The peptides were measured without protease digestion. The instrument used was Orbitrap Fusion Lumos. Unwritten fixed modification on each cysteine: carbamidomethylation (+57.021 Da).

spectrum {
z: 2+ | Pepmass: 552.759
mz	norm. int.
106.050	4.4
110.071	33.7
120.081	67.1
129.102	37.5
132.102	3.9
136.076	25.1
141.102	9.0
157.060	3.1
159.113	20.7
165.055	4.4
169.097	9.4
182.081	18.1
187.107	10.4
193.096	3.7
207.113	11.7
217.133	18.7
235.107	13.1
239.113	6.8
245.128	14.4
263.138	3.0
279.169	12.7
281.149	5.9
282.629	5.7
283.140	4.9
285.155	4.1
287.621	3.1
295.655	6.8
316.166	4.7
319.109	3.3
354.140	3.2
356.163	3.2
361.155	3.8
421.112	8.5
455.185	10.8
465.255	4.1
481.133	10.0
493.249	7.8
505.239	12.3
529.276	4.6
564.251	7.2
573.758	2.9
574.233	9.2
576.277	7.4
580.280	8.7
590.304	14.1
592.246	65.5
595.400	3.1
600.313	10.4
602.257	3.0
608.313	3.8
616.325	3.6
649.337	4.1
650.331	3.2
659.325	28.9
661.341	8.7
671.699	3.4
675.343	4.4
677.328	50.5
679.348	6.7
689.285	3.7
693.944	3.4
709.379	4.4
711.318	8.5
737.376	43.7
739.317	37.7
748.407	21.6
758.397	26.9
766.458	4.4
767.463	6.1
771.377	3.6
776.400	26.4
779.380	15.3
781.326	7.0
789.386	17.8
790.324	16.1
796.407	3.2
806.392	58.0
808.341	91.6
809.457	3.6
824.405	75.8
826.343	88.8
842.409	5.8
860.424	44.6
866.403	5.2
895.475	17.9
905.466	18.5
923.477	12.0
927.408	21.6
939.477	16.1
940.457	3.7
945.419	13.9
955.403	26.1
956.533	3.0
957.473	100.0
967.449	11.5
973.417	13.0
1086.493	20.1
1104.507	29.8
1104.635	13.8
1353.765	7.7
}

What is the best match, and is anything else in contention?
- HTSEHFSFL	0.99

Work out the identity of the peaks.
808.341,b7-H2O
826.343,b7
120.081,F immonium
592.246,b5
739.317,b6
110.071,H immonium
1104.507,parent
955.403,b8-H2O
779.380,y6
945.419,a8
973.417,b8
279.169,y2
967.449,y8
455.185,b4
574.233,b5-H2O
711.318,a6
564.251,a5
239.113,b2
866.403,y7
132.102,y1
361.155,b6-H2O++
650.331,y5
354.140,int(SEH)
287.621,b5-H2O++

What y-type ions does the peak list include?
y1, y2, y5, y6, y7 and y8.

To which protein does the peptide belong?
Exportin-7 (XPO7, Q9UIA9, Homo sapiens), residues 643 to 651.

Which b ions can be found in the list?
b2, b4, b5, b6, b7 and b8.